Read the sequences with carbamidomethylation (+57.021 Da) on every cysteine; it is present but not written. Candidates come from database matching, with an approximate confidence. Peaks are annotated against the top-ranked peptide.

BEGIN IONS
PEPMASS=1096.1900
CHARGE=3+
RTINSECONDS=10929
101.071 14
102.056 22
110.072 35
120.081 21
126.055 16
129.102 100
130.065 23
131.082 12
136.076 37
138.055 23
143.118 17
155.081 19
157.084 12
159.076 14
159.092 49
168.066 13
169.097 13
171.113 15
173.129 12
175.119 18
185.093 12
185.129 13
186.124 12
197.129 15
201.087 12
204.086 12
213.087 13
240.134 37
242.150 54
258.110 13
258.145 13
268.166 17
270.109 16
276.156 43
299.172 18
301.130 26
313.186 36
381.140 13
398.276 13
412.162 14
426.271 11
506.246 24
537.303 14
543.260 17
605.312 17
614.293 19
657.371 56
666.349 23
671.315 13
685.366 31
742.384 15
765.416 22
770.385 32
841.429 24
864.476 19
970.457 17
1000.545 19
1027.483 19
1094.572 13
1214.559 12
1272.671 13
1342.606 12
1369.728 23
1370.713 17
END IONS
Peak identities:
immonium Q 101.071
immonium E 102.056
immonium H 110.072
immonium Y 136.076
immonium W 159.092
int LAG 242.150
int AEG 258.110
y2-H2O 258.145
y2 276.156
int AGVA 299.172
b2 301.130
b3-H2O 412.162
y4 506.246
int PPTLQ 537.303
b4 543.260
y5 605.312
b5 614.293
int PPTLQE 666.349
b6 671.315
y12(2+) 685.366
a7 742.384
b7 770.385
b8 841.429
b9 970.457
b10 1027.483
y22-NH3(2+) 1214.559
y11 1272.671
b12 1342.606
y12 1369.728
Proposed peptide: HYELAGVAEGWEEGTEASPPTLQEVVTEKE as its M+1 isotope
Certainty: 0.90
Runners-up: -
Modifications: none
Monoisotopic mass: 3284.5361 Da
Matched intensity: 48%
Species: Homo sapiens
Precursor neutral mass: 3285.548 Da (M+1 peak)
Order taken from the database: H1-Y2, E3-L4, W11-E12, E13-S18, P20-V25, T27-E28, K29-E30

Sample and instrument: The sample was sourced from Homo sapiens. Peptides were fragmented with HCD.